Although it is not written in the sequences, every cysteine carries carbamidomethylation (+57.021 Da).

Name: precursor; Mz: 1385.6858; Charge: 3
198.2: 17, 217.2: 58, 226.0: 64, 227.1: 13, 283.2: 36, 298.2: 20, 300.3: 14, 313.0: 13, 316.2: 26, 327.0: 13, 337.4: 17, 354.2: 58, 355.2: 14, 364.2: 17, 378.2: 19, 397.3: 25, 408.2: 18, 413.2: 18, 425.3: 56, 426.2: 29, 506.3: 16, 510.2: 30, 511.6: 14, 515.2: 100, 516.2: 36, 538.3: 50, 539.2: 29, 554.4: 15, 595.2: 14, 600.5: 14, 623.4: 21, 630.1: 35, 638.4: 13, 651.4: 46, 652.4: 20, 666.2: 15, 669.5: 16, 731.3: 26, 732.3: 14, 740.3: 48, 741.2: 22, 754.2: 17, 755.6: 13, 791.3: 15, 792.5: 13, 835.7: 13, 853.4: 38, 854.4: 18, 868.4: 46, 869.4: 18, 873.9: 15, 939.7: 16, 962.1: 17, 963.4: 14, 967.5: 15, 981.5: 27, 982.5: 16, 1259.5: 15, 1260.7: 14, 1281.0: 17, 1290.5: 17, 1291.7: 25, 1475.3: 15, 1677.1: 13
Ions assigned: y3+ (378.2) | y4+ (515.2) | y5+ (630.1) | y6+ (731.3) | y7+ (868.4) | y8+ (981.5) | y11+ (1290.5) | y15++ (873.9) | b2+ (217.2) | b3+ (316.2) | b4+ (413.2) | b7+ (669.5) | b8+ (740.3) | b9+ (853.4) | b20++ (967.5) | y8-H2O+ (963.4) | b3-H2O+ (298.2) | b7-H2O+ (651.4) | y4+ isotope (516.2) | b7-H2O+ isotope (652.4) | y6+ isotope (732.3) | b8+ isotope (741.2) | b9+ isotope (854.4) | y7+ isotope (869.4) | y8+ isotope (982.5)
Likeliest peptide: TDVPQGAAILGAISGAHHVHQM[Oxidation]AEHYGVPVILHTDHCAK at M+1 [fairly confident, 90%]
Share of listed intensity explained: 46%
Precursor neutral mass: 4154.036 Da (M+1 peak)
Order taken from the database: T1-D2, Q5-A7, L10-H20, Q21-E24, H25-V28, P29-I31, C37-K39

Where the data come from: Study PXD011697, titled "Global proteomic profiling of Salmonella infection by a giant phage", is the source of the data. Species of origin: Salmonella phage SPN3US. Recorded for this sample: material: cells; medium: M9CA medium with glucose. The digestion used trypsin. The mass spectrometer was Orbitrap Fusion Lumos. Fragment masses are of low resolution, good to about 0.5 m/z.